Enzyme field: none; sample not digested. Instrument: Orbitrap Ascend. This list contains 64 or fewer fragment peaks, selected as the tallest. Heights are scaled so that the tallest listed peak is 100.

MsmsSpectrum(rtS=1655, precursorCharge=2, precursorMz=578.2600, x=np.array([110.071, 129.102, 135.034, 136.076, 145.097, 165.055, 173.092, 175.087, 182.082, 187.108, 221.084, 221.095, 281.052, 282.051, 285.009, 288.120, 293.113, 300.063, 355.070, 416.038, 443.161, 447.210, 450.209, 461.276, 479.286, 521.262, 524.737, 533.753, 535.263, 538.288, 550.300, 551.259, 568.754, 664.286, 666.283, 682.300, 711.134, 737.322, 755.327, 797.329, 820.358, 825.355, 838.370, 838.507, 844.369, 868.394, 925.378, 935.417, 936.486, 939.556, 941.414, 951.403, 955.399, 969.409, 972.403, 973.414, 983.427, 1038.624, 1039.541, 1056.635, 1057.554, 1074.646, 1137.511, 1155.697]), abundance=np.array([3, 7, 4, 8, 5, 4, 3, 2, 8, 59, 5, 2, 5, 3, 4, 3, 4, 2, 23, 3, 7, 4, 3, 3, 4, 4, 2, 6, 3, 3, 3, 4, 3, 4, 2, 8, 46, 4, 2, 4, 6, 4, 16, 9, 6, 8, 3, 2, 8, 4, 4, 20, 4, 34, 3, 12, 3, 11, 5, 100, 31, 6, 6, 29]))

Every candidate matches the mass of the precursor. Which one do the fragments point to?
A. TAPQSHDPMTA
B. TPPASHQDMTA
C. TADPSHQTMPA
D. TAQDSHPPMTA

Pick C, TADPSHQTMPA. Count the b and y ions that match: 3 for A, 0 for B, 8 for C and 3 for D.

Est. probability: 99%
Identified fragments: 187.11 (y2), 969.41 (b9), 951.40 (b9-H2O), 838.37 (b8), 868.39 (y8), 682.30 (internal-PSHQTM), 820.36 (b8-H2O), 145.10 (a2), 551.26 (internal-PSHQT), 737.32 (b7), 941.41 (a9), 173.09 (b2), 110.07 (Imm-H), 288.12 (b3), 450.21 (internal-PSHQ), 983.43 (y9)